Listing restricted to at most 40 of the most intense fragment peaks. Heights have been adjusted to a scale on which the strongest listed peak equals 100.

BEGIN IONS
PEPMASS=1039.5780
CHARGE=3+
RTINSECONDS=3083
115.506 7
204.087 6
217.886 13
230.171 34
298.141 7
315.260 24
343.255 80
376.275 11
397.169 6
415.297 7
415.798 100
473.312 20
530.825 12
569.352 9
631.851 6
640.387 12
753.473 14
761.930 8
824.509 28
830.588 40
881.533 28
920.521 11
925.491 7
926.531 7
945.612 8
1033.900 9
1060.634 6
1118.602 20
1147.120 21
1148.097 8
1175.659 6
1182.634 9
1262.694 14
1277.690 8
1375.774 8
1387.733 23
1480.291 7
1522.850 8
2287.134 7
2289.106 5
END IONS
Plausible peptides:
1) (tmt)-IPEALAGPPSDFGLFLSDDDPK(tmt)K(tmt) (prob. 0.99)
Modified residues: a TMT 6/10/11-plex tag on the N-terminus, a TMT 6/10/11-plex tag on K22 and a TMT 6/10/11-plex tag on K23; Elemental formula: C135[13C]12H229N28[15N]3O42; Precursor mass error: +2.3 ppm; Cleavages seen: 15 of 22; Taxon: Rattus norvegicus; Neutral mass: 3115.712 Da; Stretches of unproven order: P2-E3, P8-D11, F12-L14, P21-K22
Peaks accounted for:
415.80  y3++
343.26  b1
830.59  y3
230.17  whole tag
881.53  b7
824.51  b6
315.26  a1
1387.73  y22++
1147.12  y17++
1118.60  y16++
473.31  y4++
753.47  b5
1262.69  y7
530.83  y5++
640.39  b4
376.28  y1
920.52  y12++
1182.63  y18++
569.35  b3
1033.90  precursor-NH3+++
945.61  y4
1277.69  b11
761.93  y9++
1522.85  y9
1375.77  y8
2287.13  b20
298.14  PEA internal
925.49  y22+++
631.85  y7++
397.17  PPSD internal
1060.63  y5
1175.66  y6

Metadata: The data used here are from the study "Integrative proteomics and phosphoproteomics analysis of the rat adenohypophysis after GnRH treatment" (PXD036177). Derived from Rattus norvegicus. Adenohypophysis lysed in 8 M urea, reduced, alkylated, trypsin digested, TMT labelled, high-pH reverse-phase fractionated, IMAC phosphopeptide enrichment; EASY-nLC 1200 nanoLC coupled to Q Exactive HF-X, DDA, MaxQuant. Sample conditions: material: adenohypophysis; multiplexed conditions: negative control and GnRH (gonadorelin) treated. The sample was digested using trypsin. Fragmentation technique: HCD.